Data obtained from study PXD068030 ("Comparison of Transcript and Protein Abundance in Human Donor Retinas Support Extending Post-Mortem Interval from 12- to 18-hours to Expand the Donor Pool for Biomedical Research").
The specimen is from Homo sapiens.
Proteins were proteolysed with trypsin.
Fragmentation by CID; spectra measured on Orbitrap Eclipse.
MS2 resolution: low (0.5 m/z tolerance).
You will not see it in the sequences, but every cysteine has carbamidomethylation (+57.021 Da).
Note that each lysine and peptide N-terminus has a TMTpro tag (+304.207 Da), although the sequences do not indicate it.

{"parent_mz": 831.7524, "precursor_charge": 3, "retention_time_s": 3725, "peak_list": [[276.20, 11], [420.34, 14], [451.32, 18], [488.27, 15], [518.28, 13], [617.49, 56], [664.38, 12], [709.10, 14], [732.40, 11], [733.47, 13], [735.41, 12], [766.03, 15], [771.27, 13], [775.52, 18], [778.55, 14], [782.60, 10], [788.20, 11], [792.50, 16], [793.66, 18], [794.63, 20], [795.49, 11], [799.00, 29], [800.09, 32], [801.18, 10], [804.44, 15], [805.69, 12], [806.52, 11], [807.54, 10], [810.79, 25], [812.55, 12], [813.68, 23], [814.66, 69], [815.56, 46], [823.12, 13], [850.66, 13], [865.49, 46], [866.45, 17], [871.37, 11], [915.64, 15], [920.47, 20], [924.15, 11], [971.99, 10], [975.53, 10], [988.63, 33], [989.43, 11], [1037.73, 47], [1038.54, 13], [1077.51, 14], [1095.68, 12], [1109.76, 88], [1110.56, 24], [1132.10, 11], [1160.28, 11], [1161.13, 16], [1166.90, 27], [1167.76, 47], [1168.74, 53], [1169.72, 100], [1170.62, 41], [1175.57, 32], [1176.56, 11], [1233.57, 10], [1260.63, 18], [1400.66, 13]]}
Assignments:
  276.20 y2 +TR
  518.28 y4 +LE
  794.63 y6 +FE
  865.49 y7 +A
  1077.51 y9 +PD
  1233.57 y10 +R
  617.49 y10 2+
  971.99 y17 2+
  1037.73 y18 2+ +M
  420.34 b1 +D
  664.38 b3 +ML
  735.41 b4 +A
  920.47 b6 +AN
  1260.63 b9 +PQD
  709.10 b10 2+ +R
  814.66 b12 2+ +PD
  850.66 b13 2+ +A
  924.15 b14 2+ +F
  988.63 b15 2+ +E
  1109.76 b17 2+ +LE
  1160.28 b18 2+ +T
  778.55 y13-H2O 2+ or a5
  795.49 y6 isotope
  866.45 y7 isotope
Sequences that fit: {"DMLAANPQDRPDAFELETR": 0.99}
Modified residues: only the fixed ones; Chemical formula: C100[13C]7H170N28[15N]2O36S; Monoisotopic mass: 2492.2290 Da; Mass error: +2.5 ppm; Bond coverage: 13 of 18; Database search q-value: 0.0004; Protein: Serine/threonine-protein kinase 35 (STK35, Q8TDR2); Residues: 508-526; Species: Homo sapiens; Observed mass: 2492.235 Da; Order taken from the database: A5-N6, P7-D9, P11-D12, L16-E17